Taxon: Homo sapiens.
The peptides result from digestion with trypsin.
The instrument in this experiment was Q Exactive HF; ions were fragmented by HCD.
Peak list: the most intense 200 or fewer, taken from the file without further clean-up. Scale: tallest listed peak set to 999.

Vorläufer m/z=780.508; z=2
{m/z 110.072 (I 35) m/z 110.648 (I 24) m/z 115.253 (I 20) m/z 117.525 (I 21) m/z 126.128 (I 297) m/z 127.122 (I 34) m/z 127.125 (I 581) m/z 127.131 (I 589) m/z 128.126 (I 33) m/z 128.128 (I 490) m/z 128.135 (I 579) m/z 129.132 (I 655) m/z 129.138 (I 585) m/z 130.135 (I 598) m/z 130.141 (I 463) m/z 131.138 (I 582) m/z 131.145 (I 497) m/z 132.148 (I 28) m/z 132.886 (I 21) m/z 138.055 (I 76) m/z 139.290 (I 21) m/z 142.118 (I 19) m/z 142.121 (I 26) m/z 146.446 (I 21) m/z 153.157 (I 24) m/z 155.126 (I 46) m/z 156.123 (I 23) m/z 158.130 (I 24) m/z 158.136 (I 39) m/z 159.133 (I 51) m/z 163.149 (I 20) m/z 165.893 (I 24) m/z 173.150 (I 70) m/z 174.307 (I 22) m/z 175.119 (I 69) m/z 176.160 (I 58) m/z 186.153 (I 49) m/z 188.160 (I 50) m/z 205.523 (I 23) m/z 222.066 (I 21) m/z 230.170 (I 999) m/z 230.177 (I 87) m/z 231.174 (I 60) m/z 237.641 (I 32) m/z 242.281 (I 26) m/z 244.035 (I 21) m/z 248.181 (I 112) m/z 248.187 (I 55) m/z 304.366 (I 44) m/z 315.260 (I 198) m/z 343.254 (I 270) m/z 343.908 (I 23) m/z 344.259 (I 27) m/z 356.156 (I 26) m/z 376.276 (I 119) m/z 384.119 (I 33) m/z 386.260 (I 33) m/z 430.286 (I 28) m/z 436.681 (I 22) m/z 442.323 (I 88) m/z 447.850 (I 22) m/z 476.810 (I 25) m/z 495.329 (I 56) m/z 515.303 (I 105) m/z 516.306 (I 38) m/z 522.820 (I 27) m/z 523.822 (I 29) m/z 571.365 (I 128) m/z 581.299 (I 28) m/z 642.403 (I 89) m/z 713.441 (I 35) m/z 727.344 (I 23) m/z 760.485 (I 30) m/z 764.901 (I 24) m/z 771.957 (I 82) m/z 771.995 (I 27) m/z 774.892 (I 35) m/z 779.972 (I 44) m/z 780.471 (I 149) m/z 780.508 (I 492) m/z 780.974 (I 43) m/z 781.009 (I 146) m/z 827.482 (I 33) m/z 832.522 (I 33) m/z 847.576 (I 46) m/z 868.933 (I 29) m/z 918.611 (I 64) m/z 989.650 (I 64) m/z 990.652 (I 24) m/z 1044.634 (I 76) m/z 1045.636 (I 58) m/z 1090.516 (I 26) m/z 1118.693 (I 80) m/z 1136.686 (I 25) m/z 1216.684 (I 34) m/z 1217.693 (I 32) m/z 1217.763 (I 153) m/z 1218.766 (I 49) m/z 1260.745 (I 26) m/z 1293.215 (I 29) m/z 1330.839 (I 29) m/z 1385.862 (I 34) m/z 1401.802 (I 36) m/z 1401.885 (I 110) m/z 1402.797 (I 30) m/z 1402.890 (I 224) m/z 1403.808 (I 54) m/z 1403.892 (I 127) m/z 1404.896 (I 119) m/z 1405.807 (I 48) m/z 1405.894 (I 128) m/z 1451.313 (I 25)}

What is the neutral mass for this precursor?
1559.001 Da. Working: subtract the proton mass 1.00728 from the m/z, then multiply by 2.

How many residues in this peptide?
Residues: 8.

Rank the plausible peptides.
#1 (tmt)-IVEAANK(tmt)K(tmt) [99%]

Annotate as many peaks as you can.
126.128 (reporter ion), 127.122 (reporter ion), 127.125 (reporter ion), 127.131 (reporter ion), 128.126 (reporter ion), 128.128 (reporter ion), 128.135 (reporter ion), 129.132 (reporter ion), 129.138 (reporter ion), 130.135 (reporter ion), 130.141 (reporter ion), 131.138 (reporter ion), 131.145 (reporter ion), 132.148 (reporter ion M+1), 230.170 (intact tag), 231.174 (intact tag M+1), 315.260 (a_1+), 343.254 (b_1+), 344.259 (b_1+ M+1), 376.276 (y_1+), 442.323 (b_2+), 495.329 (y_5++), 571.365 (b_3+), 642.403 (b_4+), 713.441 (b_5+), 771.995 (precursor-NH3++), 780.508 (precursor++), 781.009 (precursor++ M+1), 827.482 (b_6+), 847.576 (y_3+), 918.611 (y_4+), 989.650 (y_5+), 990.652 (y_5+ M+1), 1118.693 (y_6+), 1217.763 (y_7+), 1218.766 (y_7+ M+1)

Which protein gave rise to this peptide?
NADH dehydrogenase [ubiquinone] 1 alpha subcomplex assembly factor 2 (NDUFAF2, Q8N183), residues 51 to 58.